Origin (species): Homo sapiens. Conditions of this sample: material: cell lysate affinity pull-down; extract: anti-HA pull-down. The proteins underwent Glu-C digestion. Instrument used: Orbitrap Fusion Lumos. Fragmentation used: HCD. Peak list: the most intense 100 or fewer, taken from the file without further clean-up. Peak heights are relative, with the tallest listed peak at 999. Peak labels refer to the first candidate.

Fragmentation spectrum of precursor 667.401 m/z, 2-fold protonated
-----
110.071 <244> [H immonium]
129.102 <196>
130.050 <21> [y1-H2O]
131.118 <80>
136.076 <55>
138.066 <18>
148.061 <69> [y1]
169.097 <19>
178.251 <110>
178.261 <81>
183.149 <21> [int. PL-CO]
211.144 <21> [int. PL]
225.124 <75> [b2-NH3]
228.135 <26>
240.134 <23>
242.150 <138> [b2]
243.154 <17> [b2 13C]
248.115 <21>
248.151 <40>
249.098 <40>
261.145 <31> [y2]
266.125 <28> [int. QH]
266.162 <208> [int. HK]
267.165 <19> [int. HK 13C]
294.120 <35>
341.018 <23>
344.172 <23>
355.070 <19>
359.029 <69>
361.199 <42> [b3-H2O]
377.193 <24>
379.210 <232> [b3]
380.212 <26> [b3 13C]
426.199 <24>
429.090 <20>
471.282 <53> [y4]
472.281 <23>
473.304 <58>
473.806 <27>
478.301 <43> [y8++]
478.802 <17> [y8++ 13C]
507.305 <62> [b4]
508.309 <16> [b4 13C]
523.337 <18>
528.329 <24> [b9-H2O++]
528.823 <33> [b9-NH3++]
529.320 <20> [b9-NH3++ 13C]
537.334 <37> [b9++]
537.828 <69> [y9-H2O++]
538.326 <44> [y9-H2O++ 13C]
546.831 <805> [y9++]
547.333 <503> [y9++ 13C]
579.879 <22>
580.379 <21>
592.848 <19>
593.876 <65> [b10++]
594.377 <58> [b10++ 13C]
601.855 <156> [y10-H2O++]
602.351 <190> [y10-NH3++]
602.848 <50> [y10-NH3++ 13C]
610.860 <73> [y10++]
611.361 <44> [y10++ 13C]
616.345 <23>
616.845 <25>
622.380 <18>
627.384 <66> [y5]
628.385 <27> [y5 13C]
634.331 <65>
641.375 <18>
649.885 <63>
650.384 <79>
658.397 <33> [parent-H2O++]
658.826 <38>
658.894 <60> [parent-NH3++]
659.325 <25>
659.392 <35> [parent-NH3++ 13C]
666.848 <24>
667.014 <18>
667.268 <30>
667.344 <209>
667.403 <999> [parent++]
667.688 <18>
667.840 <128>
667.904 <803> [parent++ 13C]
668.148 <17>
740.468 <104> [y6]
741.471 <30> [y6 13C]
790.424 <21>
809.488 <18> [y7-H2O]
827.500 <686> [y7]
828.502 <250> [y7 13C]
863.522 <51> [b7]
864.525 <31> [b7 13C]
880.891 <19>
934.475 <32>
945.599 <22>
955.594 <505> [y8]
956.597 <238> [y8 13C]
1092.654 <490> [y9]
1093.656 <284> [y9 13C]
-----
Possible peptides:
* IQHKSIRPLLE, probability 0.99
Molecular formula: C60H104N18O16
Monoisotopic mass: 1332.7878 Da
Matched intensity: 80%
Cleavages seen: 9 of 10
From protein: ATP-dependent RNA helicase DDX18 (DDX18, Q9NVP1)
Residues: 205-215
Precursor neutral mass: 1332.787 Da
Stretches of unproven order: P8-L9